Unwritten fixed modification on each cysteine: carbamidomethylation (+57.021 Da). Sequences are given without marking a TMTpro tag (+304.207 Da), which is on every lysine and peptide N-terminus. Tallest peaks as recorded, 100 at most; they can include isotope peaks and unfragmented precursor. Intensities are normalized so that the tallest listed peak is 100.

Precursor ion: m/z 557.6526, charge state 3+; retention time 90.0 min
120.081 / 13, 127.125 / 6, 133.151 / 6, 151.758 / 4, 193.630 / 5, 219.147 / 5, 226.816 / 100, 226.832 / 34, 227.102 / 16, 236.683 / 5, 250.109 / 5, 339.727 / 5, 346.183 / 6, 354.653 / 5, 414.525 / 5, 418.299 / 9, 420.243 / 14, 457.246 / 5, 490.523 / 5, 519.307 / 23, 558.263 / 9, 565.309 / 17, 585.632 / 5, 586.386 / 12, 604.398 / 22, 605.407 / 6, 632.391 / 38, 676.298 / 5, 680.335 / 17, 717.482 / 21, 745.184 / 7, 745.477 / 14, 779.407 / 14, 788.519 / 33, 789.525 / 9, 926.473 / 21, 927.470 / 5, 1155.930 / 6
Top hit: DVLLFVDNIYR
Match probability: 0.99
Other possibilities: none close
Mods: only the fixed ones
Matched intensity: 43%
Backbone bonds with an ion: 7 of 10
Residues whose order the peaks leave open: N8-R11
Labelled peaks:
632.391	b3
519.307	b2
604.398	a3
926.473	y7
717.482	a4
680.335	y5
565.309	y4
779.407	y6
420.243	b1
745.477	b4
120.081	immonium F
127.125	tag reporter
133.151	tag reporter
927.470	y7 13C

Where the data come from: Protein digestion was performed with trypsin. Acquisition instrument: Orbitrap Fusion Lumos.